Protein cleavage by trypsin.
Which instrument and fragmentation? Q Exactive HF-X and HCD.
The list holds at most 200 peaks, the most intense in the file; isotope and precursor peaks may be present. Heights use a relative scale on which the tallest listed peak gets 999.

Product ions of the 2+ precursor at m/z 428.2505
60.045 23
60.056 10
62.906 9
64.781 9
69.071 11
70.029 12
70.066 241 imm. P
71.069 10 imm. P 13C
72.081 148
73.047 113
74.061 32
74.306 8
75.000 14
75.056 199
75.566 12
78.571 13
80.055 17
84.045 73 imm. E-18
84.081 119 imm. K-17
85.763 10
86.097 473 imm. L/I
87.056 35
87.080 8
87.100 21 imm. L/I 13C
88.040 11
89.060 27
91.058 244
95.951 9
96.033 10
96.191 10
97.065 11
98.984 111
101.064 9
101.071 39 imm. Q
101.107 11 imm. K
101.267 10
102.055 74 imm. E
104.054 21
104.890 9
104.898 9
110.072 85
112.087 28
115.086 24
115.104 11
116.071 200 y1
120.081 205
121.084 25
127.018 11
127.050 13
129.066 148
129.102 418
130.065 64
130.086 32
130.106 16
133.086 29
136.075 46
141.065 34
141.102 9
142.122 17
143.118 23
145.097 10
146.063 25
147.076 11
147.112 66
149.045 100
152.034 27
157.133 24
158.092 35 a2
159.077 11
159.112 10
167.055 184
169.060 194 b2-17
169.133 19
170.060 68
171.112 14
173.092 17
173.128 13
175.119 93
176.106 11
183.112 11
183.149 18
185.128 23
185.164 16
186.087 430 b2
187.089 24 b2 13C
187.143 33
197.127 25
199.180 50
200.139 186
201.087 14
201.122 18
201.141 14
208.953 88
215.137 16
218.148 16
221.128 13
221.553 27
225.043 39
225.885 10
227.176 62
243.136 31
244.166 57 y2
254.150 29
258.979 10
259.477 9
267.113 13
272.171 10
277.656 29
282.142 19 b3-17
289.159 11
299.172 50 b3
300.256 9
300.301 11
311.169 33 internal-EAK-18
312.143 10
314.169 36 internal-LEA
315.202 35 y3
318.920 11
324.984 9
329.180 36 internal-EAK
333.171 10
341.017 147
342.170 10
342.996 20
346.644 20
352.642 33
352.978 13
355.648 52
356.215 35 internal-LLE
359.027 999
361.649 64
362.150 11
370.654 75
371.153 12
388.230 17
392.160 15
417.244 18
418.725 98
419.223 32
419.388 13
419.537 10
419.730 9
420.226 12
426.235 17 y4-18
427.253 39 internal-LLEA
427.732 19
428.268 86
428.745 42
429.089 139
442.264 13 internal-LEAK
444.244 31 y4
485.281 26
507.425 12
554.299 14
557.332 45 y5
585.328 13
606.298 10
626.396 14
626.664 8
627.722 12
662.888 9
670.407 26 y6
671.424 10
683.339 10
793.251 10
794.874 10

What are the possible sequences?
* GQLLEAKP - 99%

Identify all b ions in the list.
b2 and b3.